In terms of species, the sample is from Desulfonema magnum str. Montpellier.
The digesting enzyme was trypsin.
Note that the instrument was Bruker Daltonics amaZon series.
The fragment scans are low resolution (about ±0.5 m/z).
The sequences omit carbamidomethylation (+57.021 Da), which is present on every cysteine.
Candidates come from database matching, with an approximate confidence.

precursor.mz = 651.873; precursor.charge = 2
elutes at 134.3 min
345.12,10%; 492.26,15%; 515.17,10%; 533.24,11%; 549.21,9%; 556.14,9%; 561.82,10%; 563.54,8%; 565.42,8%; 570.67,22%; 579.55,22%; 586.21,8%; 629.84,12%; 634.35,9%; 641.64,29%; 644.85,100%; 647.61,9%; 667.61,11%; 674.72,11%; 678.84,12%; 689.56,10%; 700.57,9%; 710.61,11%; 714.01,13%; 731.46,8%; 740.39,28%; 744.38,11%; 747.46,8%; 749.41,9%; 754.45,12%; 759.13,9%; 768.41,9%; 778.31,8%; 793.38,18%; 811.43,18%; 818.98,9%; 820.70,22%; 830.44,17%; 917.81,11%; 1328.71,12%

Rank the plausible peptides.
1) ASNIVALAAFVAR, very high, 99%

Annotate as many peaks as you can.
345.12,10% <y3>; 492.26,15% <y4>; 515.17,10% <unassigned>; 533.24,11% <unassigned>; 549.21,9% <unassigned>; 556.14,9% <b6>; 561.82,10% <unassigned>; 563.54,8% <unassigned>; 565.42,8% <unassigned>; 570.67,22% <unassigned>; 579.55,22% <unassigned>; 586.21,8% <unassigned>; 629.84,12% <unassigned>; 634.35,9% <y6>; 641.64,29% <unassigned>; 644.85,100% <unassigned>; 647.61,9% <unassigned>; 667.61,11% <unassigned>; 674.72,11% <unassigned>; 678.84,12% <unassigned>; 689.56,10% <unassigned>; 700.57,9% <unassigned>; 710.61,11% <unassigned>; 714.01,13% <unassigned>; 731.46,8% <unassigned>; 740.39,28% <b8>; 744.38,11% <unassigned>; 747.46,8% <y7>; 749.41,9% <unassigned>; 754.45,12% <unassigned>; 759.13,9% <unassigned>; 768.41,9% <unassigned>; 778.31,8% <unassigned>; 793.38,18% <b9-H2O>; 811.43,18% <b9>; 818.98,9% <unassigned>; 820.70,22% <unassigned>; 830.44,17% <unassigned>; 917.81,11% <unassigned>; 1328.71,12% <unassigned>